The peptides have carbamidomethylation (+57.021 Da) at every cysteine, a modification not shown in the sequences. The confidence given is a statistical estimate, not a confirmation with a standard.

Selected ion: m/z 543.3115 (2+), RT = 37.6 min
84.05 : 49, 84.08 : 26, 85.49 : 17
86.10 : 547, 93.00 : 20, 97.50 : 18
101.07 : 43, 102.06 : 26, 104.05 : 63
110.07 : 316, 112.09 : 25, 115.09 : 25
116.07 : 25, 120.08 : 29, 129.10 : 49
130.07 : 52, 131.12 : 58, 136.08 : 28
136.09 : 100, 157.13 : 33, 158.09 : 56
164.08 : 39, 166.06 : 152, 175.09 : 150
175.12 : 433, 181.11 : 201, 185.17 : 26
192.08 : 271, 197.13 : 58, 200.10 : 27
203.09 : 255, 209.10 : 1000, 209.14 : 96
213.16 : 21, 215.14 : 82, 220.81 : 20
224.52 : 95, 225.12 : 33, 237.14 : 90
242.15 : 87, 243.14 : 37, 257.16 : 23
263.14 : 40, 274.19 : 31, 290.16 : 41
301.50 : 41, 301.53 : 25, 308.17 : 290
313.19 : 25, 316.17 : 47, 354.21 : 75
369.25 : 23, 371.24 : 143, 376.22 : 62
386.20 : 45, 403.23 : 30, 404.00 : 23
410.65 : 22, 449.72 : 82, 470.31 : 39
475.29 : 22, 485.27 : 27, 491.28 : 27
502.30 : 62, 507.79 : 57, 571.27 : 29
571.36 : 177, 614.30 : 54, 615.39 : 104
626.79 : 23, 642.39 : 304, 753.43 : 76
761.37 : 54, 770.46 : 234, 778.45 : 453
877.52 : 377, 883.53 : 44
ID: MAIQATVPVR - 0.99
Mods: none
Monoisotopic mass: 1084.6063 Da
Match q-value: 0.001
Observed mass: 1084.608 Da
Residues whose order the peaks leave open: M1-A2
Peak annotations: 84.05 is Imm-Q-NH3 | 86.10 is Imm-L/I | 101.07 is Imm-Q | 104.05 is Imm-M | 112.09 is Imm-R-NH3 | 158.09 is y1-NH3 | 175.09 is a2 | 175.12 is y1 | 203.09 is b2 | 257.16 is y2-NH3 | 274.19 is y2 | 313.19 is y6-NH3++ | 316.17 is b3 | 354.21 is y3-NH3 | 371.24 is y3 | 470.31 is y4 | 571.36 is y5 | 642.39 is y6 | 753.43 is y7-NH3 | 770.46 is y7 | 883.53 is y8
Probably co-isolated: AHVYLVLDR, charge 2, m/z 543.31; its peaks: 209.10 is b2 | 308.17 is b3 | 403.23 is y3 | 502.30 is y4 | 778.45 is y6 | 877.52 is y7

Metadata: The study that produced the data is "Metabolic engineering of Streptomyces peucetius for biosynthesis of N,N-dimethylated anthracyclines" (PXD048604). Derived from Streptomyces peucetius subsp. caesius. The peptides result from digestion with trypsin. Setup: Q Exactive HF, HCD.